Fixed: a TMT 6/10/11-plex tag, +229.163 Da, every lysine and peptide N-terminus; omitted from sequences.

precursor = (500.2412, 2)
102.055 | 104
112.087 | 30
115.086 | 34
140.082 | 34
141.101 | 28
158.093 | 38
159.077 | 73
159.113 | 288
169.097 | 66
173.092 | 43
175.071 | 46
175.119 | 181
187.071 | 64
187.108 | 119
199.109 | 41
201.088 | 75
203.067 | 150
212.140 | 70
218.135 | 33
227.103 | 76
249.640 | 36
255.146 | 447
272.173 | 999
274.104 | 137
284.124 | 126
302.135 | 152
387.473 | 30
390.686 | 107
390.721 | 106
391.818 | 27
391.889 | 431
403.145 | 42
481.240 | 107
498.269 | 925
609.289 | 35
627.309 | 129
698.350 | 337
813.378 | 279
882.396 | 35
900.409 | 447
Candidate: no confident match
Neutral mass: 998.468 Da

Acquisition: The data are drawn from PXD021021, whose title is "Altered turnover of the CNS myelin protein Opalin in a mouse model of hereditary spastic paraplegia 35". Sample source (organism): Mus musculus. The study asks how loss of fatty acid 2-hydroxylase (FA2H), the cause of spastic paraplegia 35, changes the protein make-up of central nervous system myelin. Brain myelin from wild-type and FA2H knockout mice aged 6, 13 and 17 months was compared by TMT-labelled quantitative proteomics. Myelin purified from brain by sucrose gradient; acetone precipitation, DTT reduction, acrylamide alkylation, trypsin digestion, TMTsixplex labelling, OFFGEL fractionation (12 fractions), StageTip desalting; Easy-nLC C18 60 min gradient, Orbitrap Velos HCD top10. enzyme=trypsin. Spectra from LTQ Orbitrap Velos. These are deconvoluted peaks, so an ion of higher charge, the precursor included, can appear at its 1+ m/z.